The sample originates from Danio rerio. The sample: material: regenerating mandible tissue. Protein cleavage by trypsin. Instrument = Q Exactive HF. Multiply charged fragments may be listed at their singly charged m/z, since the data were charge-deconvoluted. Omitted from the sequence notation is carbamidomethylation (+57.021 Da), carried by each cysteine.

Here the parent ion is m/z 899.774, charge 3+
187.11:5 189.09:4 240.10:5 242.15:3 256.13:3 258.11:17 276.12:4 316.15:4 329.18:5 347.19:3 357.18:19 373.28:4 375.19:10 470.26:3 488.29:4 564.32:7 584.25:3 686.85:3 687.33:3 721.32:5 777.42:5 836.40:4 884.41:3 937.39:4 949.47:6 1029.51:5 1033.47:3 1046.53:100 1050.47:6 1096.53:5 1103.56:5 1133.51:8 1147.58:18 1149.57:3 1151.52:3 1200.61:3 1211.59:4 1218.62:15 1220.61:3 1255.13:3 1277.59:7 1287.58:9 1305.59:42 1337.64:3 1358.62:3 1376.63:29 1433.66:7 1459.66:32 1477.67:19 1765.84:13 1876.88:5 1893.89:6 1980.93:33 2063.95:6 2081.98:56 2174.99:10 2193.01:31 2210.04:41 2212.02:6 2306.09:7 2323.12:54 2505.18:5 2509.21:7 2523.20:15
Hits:
* TSSVIQTSQSQCSSLSQERDDLLK, probability 0.90
Mods: only the fixed ones; Molecular formula: C108H185N33O45S; Monoisotopic mass: 2696.2923 Da; Source protein: Desmoplakin-B (dspb, A0A8M9PQ61); Protein's organism: Danio rerio; Neutral mass: 2696.300 Da
Ions assigned:
187.11 5 internal-SV
189.09 4 b2
240.10 5 n/a
242.15 3 internal-IQ
256.13 3 n/a
258.11 17 b3-H2O
276.12 4 b3
316.15 4 n/a
329.18 5 internal-LSQ
347.19 3 a4
357.18 19 b4-H2O
373.28 4 y3
375.19 10 b4
470.26 3 b5-H2O
488.29 4 n/a
564.32 7 n/a
584.25 3 n/a
686.85 3 y12-H2O++
687.33 3 n/a
721.32 5 n/a
777.42 5 n/a
836.40 4 n/a
884.41 3 n/a
937.39 4 n/a
949.47 6 n/a
1029.51 5 n/a
1033.47 3 n/a
1046.53 100 n/a
1050.47 6 n/a
1096.53 5 y19-H2O++
1103.56 5 y9
1133.51 8 n/a
1147.58 18 b11
1149.57 3 n/a
1151.52 3 n/a
1200.61 3 n/a
1211.59 4 y21++
1218.62 15 n/a
1220.61 3 n/a
1255.13 3 y22++
1277.59 7 n/a
1287.58 9 n/a
1305.59 42 n/a
1337.64 3 n/a
1358.62 3 n/a
1376.63 29 b13-H2O
1433.66 7 n/a
1459.66 32 n/a
1477.67 19 n/a
1765.84 13 y15
1876.88 5 y16-NH3
1893.89 6 y16
1980.93 33 y17
2063.95 6 y18-H2O
2081.98 56 y18
2174.99 10 n/a
2193.01 31 n/a
2210.04 41 b20
2212.02 6 n/a
2306.09 7 y20-NH3
2323.12 54 y20
2505.18 5 n/a
2509.21 7 y22
2523.20 15 n/a